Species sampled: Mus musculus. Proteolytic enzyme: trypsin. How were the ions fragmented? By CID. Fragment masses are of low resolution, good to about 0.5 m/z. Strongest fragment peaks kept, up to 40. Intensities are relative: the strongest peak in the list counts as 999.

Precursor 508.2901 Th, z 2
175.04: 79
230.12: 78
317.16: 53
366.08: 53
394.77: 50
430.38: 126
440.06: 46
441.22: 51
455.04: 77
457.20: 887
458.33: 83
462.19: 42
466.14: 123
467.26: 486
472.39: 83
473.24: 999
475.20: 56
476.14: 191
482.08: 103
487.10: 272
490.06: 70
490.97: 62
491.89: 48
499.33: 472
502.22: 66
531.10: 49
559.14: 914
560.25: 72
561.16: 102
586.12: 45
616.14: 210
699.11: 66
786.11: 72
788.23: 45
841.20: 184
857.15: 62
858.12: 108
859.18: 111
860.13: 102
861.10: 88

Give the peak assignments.
175.04 y1 | 457.20 y4 | 586.12 y5 | 317.16 b1 | 430.38 b2 | 559.14 b3 | 616.14 b4 | 841.20 b6 | 440.06 y4-NH3 | 531.10 a3 | 499.33 prec-H2O(2+) | 458.33 y4+i | 560.25 b3+i

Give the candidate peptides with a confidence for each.
(+229.16)-SLEGPQR - 0.95

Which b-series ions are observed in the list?
b1, b2, b3, b4 and b6.

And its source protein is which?
Teneurin-4 (Tenm4, Q3UHK6), residues 511 to 517.

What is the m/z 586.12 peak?
Ion: y5. m/z: 586.12. Corresponds to the last 5 residues (EGPQR), charge 1+.

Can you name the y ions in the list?
y1, y4 and y5.